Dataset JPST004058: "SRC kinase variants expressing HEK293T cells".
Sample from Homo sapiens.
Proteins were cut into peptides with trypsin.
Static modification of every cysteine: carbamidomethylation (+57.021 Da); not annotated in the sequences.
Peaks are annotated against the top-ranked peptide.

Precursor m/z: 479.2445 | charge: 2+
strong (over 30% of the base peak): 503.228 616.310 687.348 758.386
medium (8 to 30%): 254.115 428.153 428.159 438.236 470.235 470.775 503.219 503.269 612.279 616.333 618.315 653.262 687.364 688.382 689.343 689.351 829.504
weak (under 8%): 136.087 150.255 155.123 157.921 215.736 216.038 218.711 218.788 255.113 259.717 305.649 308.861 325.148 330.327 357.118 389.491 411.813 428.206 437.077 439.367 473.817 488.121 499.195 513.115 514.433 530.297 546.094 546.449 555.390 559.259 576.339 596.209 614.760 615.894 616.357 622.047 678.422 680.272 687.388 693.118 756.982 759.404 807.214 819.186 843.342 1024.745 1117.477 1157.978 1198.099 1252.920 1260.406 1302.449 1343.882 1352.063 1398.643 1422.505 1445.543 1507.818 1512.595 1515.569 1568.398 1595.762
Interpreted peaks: 616.310 y4; 687.348 y5; 503.228 y3; 758.386 y6; 470.235 prec-18^2+; 254.115 b3-17; 438.236 b5-17; 428.159 int AIY[Phospho]; 325.148 b4-17; 499.195 int AAIY[Phospho]; 357.118 int IY[Phospho]; 680.272 b6-18
Top candidate: QAAAIY[Phospho]LK, 0.99
PTMs: phosphorylation on Y6
Elemental formula: C41H69N10O14P
Calculated mass: 956.4732 Da
Precursor error: +1.3 ppm
Protein match: Importin-8 (IPO8, O15397)
Protein positions: 54-61
Organism: Homo sapiens
Precursor neutral mass: 956.474 Da
Stretches of unproven order: Q1-A2, Y6-K8